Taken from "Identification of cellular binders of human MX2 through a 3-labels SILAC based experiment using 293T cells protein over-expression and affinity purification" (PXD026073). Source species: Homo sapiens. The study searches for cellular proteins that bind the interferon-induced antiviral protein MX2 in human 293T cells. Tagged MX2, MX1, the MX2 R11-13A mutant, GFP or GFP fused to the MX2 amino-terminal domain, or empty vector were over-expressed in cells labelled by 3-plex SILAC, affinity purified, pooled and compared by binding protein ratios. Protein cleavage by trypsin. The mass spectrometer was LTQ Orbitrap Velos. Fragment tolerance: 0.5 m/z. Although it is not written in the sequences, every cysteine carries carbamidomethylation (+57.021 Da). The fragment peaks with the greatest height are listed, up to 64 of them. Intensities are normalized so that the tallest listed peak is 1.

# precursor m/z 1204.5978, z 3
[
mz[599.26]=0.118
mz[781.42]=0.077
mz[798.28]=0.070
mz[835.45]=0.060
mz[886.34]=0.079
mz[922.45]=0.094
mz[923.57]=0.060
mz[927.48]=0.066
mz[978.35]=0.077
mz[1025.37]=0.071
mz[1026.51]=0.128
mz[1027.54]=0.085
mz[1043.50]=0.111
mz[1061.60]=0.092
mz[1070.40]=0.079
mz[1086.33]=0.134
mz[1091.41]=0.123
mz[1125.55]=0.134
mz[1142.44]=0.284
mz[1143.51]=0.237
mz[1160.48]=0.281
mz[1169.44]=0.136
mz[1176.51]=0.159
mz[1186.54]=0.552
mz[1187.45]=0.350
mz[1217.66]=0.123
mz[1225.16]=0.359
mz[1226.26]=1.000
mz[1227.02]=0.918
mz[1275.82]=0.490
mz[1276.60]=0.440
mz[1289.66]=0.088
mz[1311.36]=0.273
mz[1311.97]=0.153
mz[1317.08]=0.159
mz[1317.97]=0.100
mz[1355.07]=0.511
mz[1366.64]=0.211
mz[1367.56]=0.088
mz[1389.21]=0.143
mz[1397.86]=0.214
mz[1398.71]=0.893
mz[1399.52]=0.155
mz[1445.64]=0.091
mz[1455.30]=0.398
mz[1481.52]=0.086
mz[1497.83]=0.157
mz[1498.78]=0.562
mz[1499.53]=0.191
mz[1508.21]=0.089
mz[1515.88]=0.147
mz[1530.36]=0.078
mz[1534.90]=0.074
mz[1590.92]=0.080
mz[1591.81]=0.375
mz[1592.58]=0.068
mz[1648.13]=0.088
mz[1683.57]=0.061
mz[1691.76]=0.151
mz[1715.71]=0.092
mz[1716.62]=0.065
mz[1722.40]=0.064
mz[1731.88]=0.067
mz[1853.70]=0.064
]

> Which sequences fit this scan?
QTSLWSLSSAVPSQSSIHSFDSDLESLCNALLK[+4.0251]
Confidence: 99%

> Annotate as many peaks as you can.
835.45 (y7) | 922.45 (y8) | 1366.64 (y12) | 1481.52 (y13) | 1715.71 (y15) | 1070.40 (y19(2+)) | 1226.26 (y22(2+)) | 1275.82 (y23(2+)) | 1311.97 (y24(2+)) | 1355.07 (y25(2+)) | 1398.71 (y26(2+)) | 1455.30 (y27(2+)) | 1498.78 (y28(2+)) | 1591.81 (y29(2+)) | 1691.76 (y31(2+)) | 1160.48 (b11) | 1389.21 (b26(2+)) | 1445.64 (b27(2+)) | 1125.55 (y20-H2O(2+)) | 1217.66 (y22-H2O(2+)) | 599.26 (b5-NH3) | 798.28 (b7-H2O) | 886.34 (b8-NH3) | 1043.50 (b10-H2O) | 1142.44 (b11-H2O) | 1722.40 (b32-H2O(2+)) | 923.57 (y8+i) | 1143.51 (b11-H2O+i) | 1367.56 (y12+i) | 1716.62 (y15+i)

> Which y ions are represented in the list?
y7, y8, y12, y13, y15, y19, y22, y23, y24, y25, y26, y27, y28, y29 and y31.

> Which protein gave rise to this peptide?
Nuclear pore complex protein Nup214 (NUP214, P35658), residues 890 to 922.

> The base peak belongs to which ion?
m/z 1226.26 is due to y22(2+), that is, the last 22 residues (PSQSSIHSFDSDLESLCNALLK), charge 2+.